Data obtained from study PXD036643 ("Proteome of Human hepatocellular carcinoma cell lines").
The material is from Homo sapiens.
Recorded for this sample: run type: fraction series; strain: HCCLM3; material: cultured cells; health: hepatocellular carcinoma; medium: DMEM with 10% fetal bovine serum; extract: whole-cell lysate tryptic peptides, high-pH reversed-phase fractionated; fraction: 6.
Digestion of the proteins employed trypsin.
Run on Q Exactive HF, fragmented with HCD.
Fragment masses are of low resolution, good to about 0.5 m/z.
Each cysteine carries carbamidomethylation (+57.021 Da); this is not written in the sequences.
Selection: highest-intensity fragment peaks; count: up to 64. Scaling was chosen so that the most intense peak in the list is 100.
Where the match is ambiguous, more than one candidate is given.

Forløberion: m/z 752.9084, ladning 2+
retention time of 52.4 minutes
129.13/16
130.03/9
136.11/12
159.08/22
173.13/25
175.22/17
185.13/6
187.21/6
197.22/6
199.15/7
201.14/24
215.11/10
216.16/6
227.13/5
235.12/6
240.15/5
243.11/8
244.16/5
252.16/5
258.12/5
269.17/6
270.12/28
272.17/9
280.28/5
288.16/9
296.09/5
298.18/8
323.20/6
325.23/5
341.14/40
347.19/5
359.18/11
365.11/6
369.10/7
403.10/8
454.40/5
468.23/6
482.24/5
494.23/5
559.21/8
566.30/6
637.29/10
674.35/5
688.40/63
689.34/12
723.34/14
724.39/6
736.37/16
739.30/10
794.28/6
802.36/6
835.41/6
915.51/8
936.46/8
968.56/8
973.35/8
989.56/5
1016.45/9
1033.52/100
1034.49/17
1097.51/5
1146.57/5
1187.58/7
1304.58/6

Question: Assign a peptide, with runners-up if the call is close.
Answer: SISALPTVVAYNNR - 99%

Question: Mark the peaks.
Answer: 136.11: immonium Y, 173.13: a2, 175.22: y1, 201.14: b2, 270.12: b3-H2O, 272.17: y2-NH3, 288.16: b3, 341.14: b4-H2O, 359.18: b4, 403.10: y3, 454.40: b5-H2O, 566.30: y4, 637.29: y5, 736.37: y6, 835.41: y7, 936.46: y8, 1016.45: y9-NH3, 1033.52: y9, 1034.49: y9 isotope, 1146.57: y10, 1304.58: y12

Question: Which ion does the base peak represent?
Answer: The signal at m/z 1033.52 is annotated y9: the last 9 residues (PTVVAYNNR), charge 1+.

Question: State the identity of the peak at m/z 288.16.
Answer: The peak at m/z 288.16 is assigned to b3, which represents the first 3 residues (SIS), charge 1+.